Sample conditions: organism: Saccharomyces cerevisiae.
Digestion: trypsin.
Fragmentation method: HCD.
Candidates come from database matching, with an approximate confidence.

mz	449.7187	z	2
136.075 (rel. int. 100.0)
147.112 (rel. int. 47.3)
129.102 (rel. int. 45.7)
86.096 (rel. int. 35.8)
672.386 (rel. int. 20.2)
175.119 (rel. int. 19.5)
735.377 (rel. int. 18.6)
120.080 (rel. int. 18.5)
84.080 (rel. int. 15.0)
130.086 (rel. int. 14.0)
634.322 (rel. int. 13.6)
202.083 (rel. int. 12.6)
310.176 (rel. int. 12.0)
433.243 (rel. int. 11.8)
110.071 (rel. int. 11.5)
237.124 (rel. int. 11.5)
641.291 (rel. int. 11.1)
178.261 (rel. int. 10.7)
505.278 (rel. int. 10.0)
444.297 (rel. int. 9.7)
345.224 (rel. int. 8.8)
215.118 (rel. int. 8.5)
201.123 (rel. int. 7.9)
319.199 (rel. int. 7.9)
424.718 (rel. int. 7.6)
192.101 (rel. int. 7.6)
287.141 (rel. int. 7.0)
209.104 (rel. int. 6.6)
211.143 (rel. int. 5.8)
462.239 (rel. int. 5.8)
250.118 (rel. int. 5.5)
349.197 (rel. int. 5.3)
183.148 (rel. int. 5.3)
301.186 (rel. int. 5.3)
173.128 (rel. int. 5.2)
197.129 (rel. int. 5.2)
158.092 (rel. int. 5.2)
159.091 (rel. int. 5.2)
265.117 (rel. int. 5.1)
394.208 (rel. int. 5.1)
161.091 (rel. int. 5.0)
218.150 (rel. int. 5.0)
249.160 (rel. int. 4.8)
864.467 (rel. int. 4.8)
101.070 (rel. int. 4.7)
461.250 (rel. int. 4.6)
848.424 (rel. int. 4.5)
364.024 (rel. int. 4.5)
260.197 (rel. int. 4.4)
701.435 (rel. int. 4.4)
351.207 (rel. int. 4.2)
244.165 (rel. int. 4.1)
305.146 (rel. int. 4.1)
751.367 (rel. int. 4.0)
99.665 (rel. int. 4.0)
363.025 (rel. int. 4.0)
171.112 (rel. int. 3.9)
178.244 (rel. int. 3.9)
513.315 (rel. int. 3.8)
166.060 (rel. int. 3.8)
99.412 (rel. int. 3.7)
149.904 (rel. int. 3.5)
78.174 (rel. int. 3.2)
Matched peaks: immonium K-NH3 at 84.080, y1-H2O+ at 129.102, y1-NH3+ at 130.086, immonium Y at 136.075, y1+ at 147.112, immonium W at 159.091, y2-NH3+ at 201.123, y2+ at 218.150, a2+ at 237.124, b2+ at 265.117, y3-H2O+ at 301.186, y3+ at 319.199, y4+ at 505.278, y5+ at 634.322, y6+ at 735.377
Likeliest peptide: YTEWTAK
Confidence: almost certain, 99%
Modified residues: none
Monoisotopic mass: 897.4232 Da
Explained intensity: 46%
Residues the ladder does not order: none